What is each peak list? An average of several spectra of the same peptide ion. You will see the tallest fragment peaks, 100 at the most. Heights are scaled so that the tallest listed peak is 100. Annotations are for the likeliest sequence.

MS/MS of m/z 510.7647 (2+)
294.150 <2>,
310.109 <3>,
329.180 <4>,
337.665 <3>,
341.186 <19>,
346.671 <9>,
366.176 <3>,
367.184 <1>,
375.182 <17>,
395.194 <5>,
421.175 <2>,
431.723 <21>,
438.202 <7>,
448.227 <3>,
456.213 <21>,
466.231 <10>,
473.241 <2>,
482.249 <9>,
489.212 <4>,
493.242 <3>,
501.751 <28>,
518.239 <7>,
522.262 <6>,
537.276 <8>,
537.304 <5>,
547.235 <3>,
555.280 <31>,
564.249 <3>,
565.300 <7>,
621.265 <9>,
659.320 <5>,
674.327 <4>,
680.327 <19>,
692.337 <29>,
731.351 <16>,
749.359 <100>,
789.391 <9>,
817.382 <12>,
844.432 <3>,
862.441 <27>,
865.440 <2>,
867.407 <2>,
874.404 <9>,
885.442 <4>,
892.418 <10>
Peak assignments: 341.186 is y3 +HGK; 456.213 is y4 +D; 555.280 is y5 +V; 692.337 is y6 +H; 346.671 is y6++; 749.359 is y7 +G; 375.182 is y7++; 862.441 is y8 +L; 431.723 is y8++; 482.249 is y9++ +T; 329.180 is b4; 466.231 is b5 +H; 565.300 is b6 +V; 680.327 is b7 +D; 817.382 is b8 +H; 874.404 is b9 +G; 438.202 is y4-H2O; 674.327 is y6-H2O; 337.665 is y6-H2O++; 731.351 is y7-H2O; 366.176 is y7-H2O++; 844.432 is y8-H2O; 473.241 is y9-H2O++; 448.227 is b5-H2O; 537.304 is a6; 789.391 is a8; 501.751 is prec-H2O++; 294.150 is internal GHV; 310.109 is internal DHG; 489.212 is internal HVDH
What it could be: {"GTLGHVDHGK": "99%"}
Mods: none
Monoisotopic mass: 1019.5148 Da
Residues whose order the peaks leave open: none

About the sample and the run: Biological source: Zea mays. The peptide ions were fragmented by CID.